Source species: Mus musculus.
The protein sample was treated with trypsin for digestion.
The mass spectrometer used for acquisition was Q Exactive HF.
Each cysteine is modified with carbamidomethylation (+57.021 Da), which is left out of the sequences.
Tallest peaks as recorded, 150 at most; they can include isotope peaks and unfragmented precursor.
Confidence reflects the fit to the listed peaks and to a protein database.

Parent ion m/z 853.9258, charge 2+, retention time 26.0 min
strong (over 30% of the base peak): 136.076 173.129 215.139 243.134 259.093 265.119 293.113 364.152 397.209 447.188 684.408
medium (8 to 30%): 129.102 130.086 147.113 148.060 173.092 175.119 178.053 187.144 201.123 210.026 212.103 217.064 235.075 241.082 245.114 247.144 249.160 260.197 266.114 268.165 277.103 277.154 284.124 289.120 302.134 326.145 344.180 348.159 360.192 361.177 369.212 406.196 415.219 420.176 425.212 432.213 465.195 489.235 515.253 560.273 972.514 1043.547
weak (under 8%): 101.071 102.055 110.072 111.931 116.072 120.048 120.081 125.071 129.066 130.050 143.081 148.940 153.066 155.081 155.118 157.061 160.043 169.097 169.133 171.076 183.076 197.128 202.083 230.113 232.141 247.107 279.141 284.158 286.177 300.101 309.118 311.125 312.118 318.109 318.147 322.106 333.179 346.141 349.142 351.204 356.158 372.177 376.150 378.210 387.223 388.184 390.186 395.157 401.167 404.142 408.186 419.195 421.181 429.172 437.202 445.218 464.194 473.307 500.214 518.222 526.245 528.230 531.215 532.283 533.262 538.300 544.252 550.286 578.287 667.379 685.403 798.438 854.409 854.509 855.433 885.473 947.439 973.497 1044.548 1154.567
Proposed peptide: SIM(+15.99)STQASSNPNNVLK
Chance of being right: 99%
Modifications: oxidation on M3
Formula: C69H119N21O27S
Monoisotopic mass: 1705.8305 Da
Cleavages seen: 10 of 15
From protein: Phosphoribosylformylglycinamidine synthase (Pfas, Q5SUR0)
Protein positions: 253-268
Specificity: one end was not made by the enzyme
Assignments: 147.113 [y1], 260.197 [y2], 473.307 [y4], 684.408 [y6], 798.438 [y7], 885.473 [y8], 972.514 [y9], 1043.547 [y10], 201.123 [b2], 348.159 [b3], 129.102 [y1-H2O], 130.086 [y1-NH3], 667.379 [y6-NH3], 1154.567 [y11-NH3], 284.158 [b3-CH4SO], 518.222 [b5-H2O], 173.129 [a2], 101.071 [imm. Q], 1044.548 [y10 iso1]